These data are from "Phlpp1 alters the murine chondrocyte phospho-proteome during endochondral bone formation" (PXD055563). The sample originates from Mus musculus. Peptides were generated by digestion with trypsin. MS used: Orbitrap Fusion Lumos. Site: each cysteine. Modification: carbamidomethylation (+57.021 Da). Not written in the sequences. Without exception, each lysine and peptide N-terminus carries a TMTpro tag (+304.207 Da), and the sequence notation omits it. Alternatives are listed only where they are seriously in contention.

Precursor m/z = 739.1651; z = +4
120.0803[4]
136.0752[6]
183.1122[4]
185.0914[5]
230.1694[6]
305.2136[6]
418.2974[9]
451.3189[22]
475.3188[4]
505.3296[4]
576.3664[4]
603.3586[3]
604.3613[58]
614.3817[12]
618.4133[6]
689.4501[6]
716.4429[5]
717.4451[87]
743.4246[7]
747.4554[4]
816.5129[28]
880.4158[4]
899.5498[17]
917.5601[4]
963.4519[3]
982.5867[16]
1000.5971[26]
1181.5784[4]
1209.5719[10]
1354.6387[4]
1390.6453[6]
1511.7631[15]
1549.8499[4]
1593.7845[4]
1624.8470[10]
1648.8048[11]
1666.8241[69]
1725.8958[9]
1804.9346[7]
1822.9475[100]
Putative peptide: LGEIVTTIPTIGFNVETVEYK + a sodium ion in place of a proton (+21.982 Da) (site open) (probable, 90%)
Neutral mass: 2952.631 Da
Explained peaks:
  120.0803 immonium F
  136.0752 immonium Y
  305.2136 intact tag
  418.2974 b1
  451.3189 y1
  475.3188 b2
  576.3664 a3
  604.3613 b3
  614.3817 y2
  689.4501 a4
  717.4451 b4
  743.4246 y3
  816.5129 b5
  899.5498 b6-H2O
  917.5601 b6
  1000.5971 b7-H2O
  1511.7631 y10
  1624.8470 y11
  1725.8958 y12
  1804.9346 y13-H2O
  1822.9475 y13